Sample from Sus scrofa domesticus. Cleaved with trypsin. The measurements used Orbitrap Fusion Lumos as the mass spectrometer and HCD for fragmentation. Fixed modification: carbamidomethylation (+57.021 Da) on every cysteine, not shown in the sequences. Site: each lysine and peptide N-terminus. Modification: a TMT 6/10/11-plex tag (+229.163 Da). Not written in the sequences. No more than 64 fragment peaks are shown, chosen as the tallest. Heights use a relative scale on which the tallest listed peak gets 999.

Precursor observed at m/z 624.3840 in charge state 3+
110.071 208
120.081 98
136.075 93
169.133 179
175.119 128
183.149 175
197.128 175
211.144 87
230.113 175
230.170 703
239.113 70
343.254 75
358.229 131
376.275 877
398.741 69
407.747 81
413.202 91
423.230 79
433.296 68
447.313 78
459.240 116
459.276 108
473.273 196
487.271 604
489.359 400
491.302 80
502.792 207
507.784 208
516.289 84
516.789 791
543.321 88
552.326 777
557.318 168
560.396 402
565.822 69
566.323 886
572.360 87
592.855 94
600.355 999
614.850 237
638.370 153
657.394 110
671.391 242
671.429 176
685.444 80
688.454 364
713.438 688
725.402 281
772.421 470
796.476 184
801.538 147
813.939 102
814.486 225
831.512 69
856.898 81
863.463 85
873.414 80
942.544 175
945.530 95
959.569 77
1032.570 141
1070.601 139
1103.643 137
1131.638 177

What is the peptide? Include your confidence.
QELITQQIQALK
Est. probability: 0.99

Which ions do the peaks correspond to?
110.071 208 ?
120.081 98 ?
136.075 93 ?
169.133 179 ?
175.119 128 ?
183.149 175 ?
197.128 175 ?
211.144 87 ?
230.113 175 ?
230.170 703 whole tag
239.113 70 ?
343.254 75 ?
358.229 131 b1
376.275 877 y1
398.741 69 ?
407.747 81 ?
413.202 91 ?
423.230 79 ?
433.296 68 ?
447.313 78 ?
459.240 116 ?
459.276 108 a2
473.273 196 ?
487.271 604 b2
489.359 400 y2
491.302 80 ?
502.792 207 ?
507.784 208 ?
516.289 84 ?
516.789 791 ?
543.321 88 ?
552.326 777 ?
557.318 168 ?
560.396 402 y3
565.822 69 ?
566.323 886 ?
572.360 87 a3
592.855 94 ?
600.355 999 b3
614.850 237 ?
638.370 153 ?
657.394 110 ?
671.391 242 ?
671.429 176 y4-NH3
685.444 80 a4
688.454 364 y4
713.438 688 b4
725.402 281 ?
772.421 470 ?
796.476 184 b5-H2O
801.538 147 y5
813.939 102 ?
814.486 225 b5
831.512 69 ?
856.898 81 ?
863.463 85 ?
873.414 80 ?
942.544 175 b6
945.530 95 ?
959.569 77 ?
1032.570 141 ?
1070.601 139 b7
1103.643 137 ?
1131.638 177 ?

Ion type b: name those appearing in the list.
b1, b2, b3, b4, b5, b6 and b7.

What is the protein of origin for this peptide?
Myosin phosphatase Rho-interacting protein (MPRIP, A0A8D2A1B4), residues 853 to 864.